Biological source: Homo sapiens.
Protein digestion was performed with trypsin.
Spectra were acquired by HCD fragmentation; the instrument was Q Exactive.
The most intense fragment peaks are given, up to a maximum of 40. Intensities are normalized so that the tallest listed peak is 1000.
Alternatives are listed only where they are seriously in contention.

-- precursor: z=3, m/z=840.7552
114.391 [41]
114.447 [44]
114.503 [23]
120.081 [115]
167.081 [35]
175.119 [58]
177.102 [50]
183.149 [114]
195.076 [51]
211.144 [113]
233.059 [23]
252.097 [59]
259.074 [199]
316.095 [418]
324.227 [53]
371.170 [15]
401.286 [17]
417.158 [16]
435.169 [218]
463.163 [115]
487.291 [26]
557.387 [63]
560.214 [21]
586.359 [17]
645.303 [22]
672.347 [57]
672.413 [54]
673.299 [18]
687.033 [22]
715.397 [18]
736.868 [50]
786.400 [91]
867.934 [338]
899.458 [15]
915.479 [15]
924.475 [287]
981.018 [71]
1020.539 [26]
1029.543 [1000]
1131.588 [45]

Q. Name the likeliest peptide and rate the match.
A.
* [-17.0265]-QM[+15.9949]GFPLIYVEAEQVEDDRLLR (prob. 0.99)

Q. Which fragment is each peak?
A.
mz,ion
175.12,y1+
401.29,y3+
557.39,y4+
672.41,y5+
672.35,y11++
736.87,y12++
867.93,y14++
924.48,y15++
981.02,y16++
1029.54,y17++
1131.59,y19++
259.07,b2+
316.10,b3+
463.16,b4+
560.21,b5+
673.30,b6+
899.46,y7-NH3+
1020.54,y17-H2O++
195.08,b2-CH4SO+
252.10,b3-CH4SO+
435.17,a4+
645.30,a6+
183.15,int PL-CO
211.14,int PL
324.23,int PLI
487.29,int PLIY
586.36,int PLIYV
715.40,int PLIYVE
120.08,imm F